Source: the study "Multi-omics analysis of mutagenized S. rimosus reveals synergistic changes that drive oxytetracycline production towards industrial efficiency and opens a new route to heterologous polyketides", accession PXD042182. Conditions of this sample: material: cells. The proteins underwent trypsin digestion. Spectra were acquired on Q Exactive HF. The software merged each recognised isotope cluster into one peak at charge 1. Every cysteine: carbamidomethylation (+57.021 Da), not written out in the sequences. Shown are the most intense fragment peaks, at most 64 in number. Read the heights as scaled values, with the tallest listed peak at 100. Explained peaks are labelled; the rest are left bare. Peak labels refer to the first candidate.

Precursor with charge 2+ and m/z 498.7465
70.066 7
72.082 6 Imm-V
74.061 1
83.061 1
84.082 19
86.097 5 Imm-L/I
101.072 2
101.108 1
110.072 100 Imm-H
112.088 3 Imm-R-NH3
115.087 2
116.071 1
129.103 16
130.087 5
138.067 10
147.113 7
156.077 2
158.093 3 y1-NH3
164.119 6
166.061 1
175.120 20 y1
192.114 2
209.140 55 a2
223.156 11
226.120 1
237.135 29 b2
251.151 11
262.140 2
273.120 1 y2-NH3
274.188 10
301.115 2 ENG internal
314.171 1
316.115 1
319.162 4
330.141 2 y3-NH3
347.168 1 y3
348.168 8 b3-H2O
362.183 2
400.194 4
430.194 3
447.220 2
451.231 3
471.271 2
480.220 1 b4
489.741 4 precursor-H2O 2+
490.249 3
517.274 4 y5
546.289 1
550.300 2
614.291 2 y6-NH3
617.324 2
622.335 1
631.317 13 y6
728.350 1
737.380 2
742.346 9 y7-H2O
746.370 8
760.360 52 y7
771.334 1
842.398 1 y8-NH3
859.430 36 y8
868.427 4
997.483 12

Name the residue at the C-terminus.
Arginine (R)

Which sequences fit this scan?
HVENGLGDR (prob. 0.99)